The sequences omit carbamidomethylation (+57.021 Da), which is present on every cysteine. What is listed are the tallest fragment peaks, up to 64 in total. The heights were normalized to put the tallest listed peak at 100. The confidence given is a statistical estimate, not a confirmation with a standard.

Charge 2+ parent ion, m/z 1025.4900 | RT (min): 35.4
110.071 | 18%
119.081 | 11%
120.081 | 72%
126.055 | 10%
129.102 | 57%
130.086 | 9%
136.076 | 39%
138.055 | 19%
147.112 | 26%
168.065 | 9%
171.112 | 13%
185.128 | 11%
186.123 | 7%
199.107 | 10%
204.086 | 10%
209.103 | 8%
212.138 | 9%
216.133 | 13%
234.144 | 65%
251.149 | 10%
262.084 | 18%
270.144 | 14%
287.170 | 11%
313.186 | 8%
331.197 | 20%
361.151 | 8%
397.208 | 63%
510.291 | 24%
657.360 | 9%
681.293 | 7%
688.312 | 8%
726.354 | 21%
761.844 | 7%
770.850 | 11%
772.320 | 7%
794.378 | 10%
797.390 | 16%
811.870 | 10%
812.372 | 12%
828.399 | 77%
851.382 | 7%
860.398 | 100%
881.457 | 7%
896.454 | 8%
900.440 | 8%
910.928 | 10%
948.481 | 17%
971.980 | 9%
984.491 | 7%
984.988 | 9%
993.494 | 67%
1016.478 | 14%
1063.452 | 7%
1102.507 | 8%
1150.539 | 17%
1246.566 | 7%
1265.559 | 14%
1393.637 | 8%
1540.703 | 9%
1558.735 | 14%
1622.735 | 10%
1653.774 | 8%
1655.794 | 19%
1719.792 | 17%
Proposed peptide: KTTPPM(ox)LDSDGSFFLYSK (90%)
Modifications: oxidation on M6
Molecular formula: C93H140N20O30S
Theoretical neutral mass: 2048.9765 Da
Error: -5.4 ppm
Backbone bonds with an ion: 12 of 17
Taxon: Homo sapiens
Fragment ions:
110.071 | 18% ?
119.081 | 11% ?
120.081 | 72% immonium F
126.055 | 10% ?
129.102 | 57% y1-H2O
130.086 | 9% y1-NH3
136.076 | 39% immonium Y
138.055 | 19% ?
147.112 | 26% y1
168.065 | 9% ?
171.112 | 13% TP-CO internal
185.128 | 11% ?
186.123 | 7% ?
199.107 | 10% TP internal
204.086 | 10% ?
209.103 | 8% ?
212.138 | 9% b2-H2O
216.133 | 13% y2-H2O
234.144 | 65% y2
251.149 | 10% ?
262.084 | 18% ?
270.144 | 14% ?
287.170 | 11% ?
313.186 | 8% b3-H2O
331.197 | 20% b3
361.151 | 8% ?
397.208 | 63% y3
510.291 | 24% y4
657.360 | 9% y5
681.293 | 7% ?
688.312 | 8% b13-H2O++
726.354 | 21% ?
761.844 | 7% b14-H2O++
770.850 | 11% b14++
772.320 | 7% ?
794.378 | 10% ?
797.390 | 16% ?
811.870 | 10% y14++
812.372 | 12% y14++ isotope
828.399 | 77% y15-CH4SO++
851.382 | 7% ?
860.398 | 100% y15++
881.457 | 7% ?
896.454 | 8% ?
900.440 | 8% b8
910.928 | 10% y16++
948.481 | 17% y8
971.980 | 9% ?
984.491 | 7% ?
984.988 | 9% ?
993.494 | 67% precursor-CH4SO++
1016.478 | 14% precursor-H2O++
1063.452 | 7% ?
1102.507 | 8% b10
1150.539 | 17% y10
1246.566 | 7% b12
1265.559 | 14% y11
1393.637 | 8% b13
1540.703 | 9% b14
1558.735 | 14% y14-CH4SO
1622.735 | 10% y14
1653.774 | 8% b15
1655.794 | 19% y15-CH4SO
1719.792 | 17% y15

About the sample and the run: Sample organism: Homo sapiens. Sample conditions: material: urine; clinical group: healthy; extract: protein fraction (ultrafiltration retentate, digested); fraction: fraction 6; method: LC-MS/MS, Q Exactive. Fragmented by HCD.